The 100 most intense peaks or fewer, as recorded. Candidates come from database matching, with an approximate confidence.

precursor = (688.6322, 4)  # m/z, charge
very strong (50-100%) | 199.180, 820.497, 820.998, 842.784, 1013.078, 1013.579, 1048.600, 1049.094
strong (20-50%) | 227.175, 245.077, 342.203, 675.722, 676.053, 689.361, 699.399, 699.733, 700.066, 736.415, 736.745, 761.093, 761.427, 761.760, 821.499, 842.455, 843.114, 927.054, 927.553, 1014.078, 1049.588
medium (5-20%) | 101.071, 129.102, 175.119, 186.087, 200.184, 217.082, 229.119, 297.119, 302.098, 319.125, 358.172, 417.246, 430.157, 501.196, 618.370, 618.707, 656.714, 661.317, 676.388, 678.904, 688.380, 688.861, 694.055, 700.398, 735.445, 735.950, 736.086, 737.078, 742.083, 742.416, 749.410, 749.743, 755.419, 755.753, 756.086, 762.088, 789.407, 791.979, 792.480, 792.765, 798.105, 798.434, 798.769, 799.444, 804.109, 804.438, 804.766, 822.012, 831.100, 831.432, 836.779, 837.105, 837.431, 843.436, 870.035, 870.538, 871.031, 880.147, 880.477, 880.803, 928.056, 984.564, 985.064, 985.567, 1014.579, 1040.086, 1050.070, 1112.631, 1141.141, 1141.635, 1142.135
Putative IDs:
1. LLDEGQAGDNVGLLLRGLKKEDIER (confident)
Mods: none | Molecular formula: C118H203N35O40 | Calculated mass: 2750.4927 Da | Mass error: +2.6 ppm | Cleavages seen: 18 of 24 | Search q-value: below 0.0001 | Source protein: Elongation factor Tu (tuf, B2UQY9) | Protein positions: 265-289 | Precursor neutral mass: 2750.500 Da | Order not shown by the fragments: L15-K19, E21-D22, I23-E24
Interpreted peaks:
- 101.071: immonium Q
- 175.119: y1
- 186.087: internal-GQ
- 199.180: a2
- 200.184: a2 M+1
- 217.082: internal-DE-CO
- 227.175: b2
- 229.119: internal-LD
- 245.077: internal-DE
- 302.098: internal-DEG
- 342.203: b3
- 417.246: y3
- 430.157: internal-DEGQ
- 618.370: y16+++
- 618.707: y16+++ M+1
- 656.714: y17+++
- 661.317: y5
- 675.722: y18+++
- 676.053: y18+++ M+1
- 676.388: y18+++ M+2
- 678.904: y11++
- 699.399: y19+++
- 699.733: y19+++ M+1
- 700.066: y19+++ M+2
- 700.398: y19+++ M+3
- 735.445: y12++
- 735.950: y12++ M+1
- 742.083: y20+++
- 742.416: y20+++ M+1
- 761.093: y21+++
- 761.427: y21+++ M+1
- 761.760: y21+++ M+2
- 762.088: y21+++ M+3
- 789.407: y6
- 791.979: y13++
- 792.480: y13++ M+1
- 804.109: y22+++
- 804.438: y22+++ M+1
- 804.766: y22+++ M+2
- 820.497: y14++
- 820.998: y14++ M+1
- 821.499: y14++ M+2
- 842.455: y23+++
- 842.784: y23+++ M+1
- 843.114: y23+++ M+2
- 870.035: y15++
- 870.538: y15++ M+1
- 880.147: y24+++
- 880.477: y24+++ M+1
- 880.803: y24+++ M+2
- 927.054: y16++
- 927.553: y16++ M+1
- 928.056: y16++ M+2
- 984.564: y17++
- 985.064: y17++ M+1
- 985.567: y17++ M+2
- 1013.078: y18++
- 1013.579: y18++ M+1
- 1014.078: y18++ M+2
- 1014.579: y18++ M+3
- 1040.086: y19-NH3++
- 1048.600: y19++
- 1049.094: y19++ M+1
- 1049.588: y19++ M+2
- 1112.631: y20++
- 1141.141: y21++
- 1141.635: y21++ M+1
- 1142.135: y21++ M+2

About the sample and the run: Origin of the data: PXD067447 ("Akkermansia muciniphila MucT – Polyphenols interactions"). The material is from Akkermansia muciniphila ATCC BAA-835. Sample details: strain: MucT (ATCC BAA-835); material: cells; medium: basal medium; treatment: vehicle control; time: 21 h. The digesting enzyme was trypsin. Instrument: Orbitrap Exploris 480; fragmentation: HCD.